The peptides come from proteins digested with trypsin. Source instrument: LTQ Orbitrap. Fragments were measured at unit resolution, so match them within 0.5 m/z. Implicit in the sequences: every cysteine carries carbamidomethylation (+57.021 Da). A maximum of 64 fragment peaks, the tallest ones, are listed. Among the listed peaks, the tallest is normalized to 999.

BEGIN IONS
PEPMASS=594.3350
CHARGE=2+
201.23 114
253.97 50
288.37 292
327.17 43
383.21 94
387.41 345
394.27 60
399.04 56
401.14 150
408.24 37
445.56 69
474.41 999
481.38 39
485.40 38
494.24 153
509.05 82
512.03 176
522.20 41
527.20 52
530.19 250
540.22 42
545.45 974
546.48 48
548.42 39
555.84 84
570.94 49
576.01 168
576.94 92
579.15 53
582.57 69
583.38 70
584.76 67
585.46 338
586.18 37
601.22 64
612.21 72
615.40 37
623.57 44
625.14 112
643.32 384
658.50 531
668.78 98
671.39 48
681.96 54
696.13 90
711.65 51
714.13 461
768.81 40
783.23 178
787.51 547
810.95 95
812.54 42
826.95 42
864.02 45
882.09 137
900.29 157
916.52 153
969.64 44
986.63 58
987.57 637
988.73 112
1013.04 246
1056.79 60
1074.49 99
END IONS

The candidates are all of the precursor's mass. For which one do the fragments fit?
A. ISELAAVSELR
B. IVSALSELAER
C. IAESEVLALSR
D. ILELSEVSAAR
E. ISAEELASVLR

ISAEELASVLR (E). The counts of b and y ions that match are 7 for A, 2 for B, 6 for C, 3 for D and 17 for E.

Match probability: 0.99
Fragment ions:
201.23,b2
288.37,y2
383.21,b4-H2O
387.41,y3
394.27,y7 2+
401.14,b4
474.41,y4
494.24,y9 2+
527.20,y5-H2O
530.19,b5
545.45,y5
546.48,y5 isotope
585.46,precursor-H2O 2+
615.40,a6
643.32,b6
658.50,y6
787.51,y7
900.29,b9
916.52,y8
969.64,y9-H2O
987.57,y9
988.73,y9 isotope
1074.49,y10